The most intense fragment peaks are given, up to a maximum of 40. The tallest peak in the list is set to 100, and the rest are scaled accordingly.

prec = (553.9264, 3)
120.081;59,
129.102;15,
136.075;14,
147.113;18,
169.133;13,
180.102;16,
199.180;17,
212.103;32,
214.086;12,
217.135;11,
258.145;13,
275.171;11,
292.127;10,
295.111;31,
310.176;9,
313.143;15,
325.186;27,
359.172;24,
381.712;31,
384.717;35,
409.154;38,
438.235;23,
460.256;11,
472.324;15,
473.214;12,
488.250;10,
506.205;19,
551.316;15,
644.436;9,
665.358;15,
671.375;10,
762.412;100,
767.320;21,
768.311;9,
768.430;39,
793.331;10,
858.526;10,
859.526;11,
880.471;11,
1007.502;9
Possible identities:
- FM(ox)NPFNMPNLYQK | 0.99
Chemical formula: C76H110N18O20S2
Calculated mass: 1658.7585 Da
Intensity explained: 68%
Bonds covered: 11 of 12
From protein: Stress-induced-phosphoprotein 1 (STIP1, P31948)
Residues: 124-136
Species: Homo sapiens
Order taken from the database: F1-M2
Ions assigned:
- 147.113: y1 +K
- 275.171: y2 +Q
- 438.235: y3 +Y
- 551.316: y4 +L
- 665.358: y5 +N
- 762.412: y6 +P
- 381.712: y6^2
- 1007.502: y8 +NM
- 295.111: b2 +FM(ox)
- 409.154: b3 +N
- 506.205: b4 +P
- 767.320: b6 +FN
- 129.102: y1-18
- 258.145: y2-17
- 212.103: internal NP
- 292.127: internal YQ
- 325.186: internal PNL
- 359.172: internal NPF
- 473.214: internal NPFN
- 488.250: internal PNLY
- 120.081: imm(F)
- 136.075: imm(Y)

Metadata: Derived from Homo sapiens. The peptides result from digestion with trypsin. Dissociation method: HCD.